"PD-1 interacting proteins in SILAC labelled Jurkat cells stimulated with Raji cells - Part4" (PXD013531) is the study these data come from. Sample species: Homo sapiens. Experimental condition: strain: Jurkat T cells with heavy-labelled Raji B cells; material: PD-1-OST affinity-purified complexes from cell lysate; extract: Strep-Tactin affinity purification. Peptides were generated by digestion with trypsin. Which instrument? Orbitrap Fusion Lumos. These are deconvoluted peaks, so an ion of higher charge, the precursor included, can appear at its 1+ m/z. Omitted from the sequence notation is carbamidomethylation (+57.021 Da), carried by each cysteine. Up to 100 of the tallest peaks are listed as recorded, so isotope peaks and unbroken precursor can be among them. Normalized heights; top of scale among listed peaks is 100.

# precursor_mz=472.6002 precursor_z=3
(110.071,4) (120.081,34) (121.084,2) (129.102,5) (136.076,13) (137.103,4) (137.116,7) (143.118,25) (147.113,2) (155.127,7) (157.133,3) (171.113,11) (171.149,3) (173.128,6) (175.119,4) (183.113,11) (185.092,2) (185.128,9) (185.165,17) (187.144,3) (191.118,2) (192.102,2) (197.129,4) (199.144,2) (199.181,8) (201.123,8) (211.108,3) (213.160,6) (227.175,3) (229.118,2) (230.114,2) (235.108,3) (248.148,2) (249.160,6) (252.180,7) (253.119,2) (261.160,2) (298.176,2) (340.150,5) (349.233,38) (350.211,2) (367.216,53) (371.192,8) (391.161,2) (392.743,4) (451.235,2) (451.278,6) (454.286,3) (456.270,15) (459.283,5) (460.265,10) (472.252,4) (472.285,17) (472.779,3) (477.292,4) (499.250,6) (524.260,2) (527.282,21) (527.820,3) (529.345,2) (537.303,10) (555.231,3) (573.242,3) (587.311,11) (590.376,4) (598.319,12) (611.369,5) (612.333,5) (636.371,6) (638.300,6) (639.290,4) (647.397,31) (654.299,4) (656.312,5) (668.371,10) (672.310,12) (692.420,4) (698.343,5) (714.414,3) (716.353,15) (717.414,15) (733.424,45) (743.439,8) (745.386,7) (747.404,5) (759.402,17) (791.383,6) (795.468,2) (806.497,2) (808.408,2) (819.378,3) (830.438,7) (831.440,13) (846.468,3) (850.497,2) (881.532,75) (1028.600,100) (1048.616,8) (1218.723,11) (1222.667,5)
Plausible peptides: {"EK(+8)FENLGIQPPK(+8)": "firm"}
Mods: a heavy SILAC label on K2 and a heavy SILAC label on K12
Molecular formula: C52[13C]12H102N12[15N]4O19
Calculated mass: 1414.7791 Da
Error: -0.2 ppm
Share of listed intensity explained: 18%
From protein: 26S proteasome regulatory subunit 6A (PSMC3, P17980)
Position in protein: 210-221
Protein's organism: Homo sapiens
Neutral mass: 1414.779 Da
Stretches of unproven order: E1-N5
Peak labels: 120.08 imm F, 121.08 imm F isotope, 137.12 y1-H2O, 155.13 y1, 175.12 y3^2+, 248.15 b2-H2O, 252.18 y2, 349.23 y3, 459.28 y4-H2O, 460.27 y4-NH3, 477.29 y4, 524.26 b4-H2O, 590.38 y5, 638.30 b5-H2O, 639.29 b5-NH3, 647.40 y6, 656.31 b5, 808.41 b7-H2O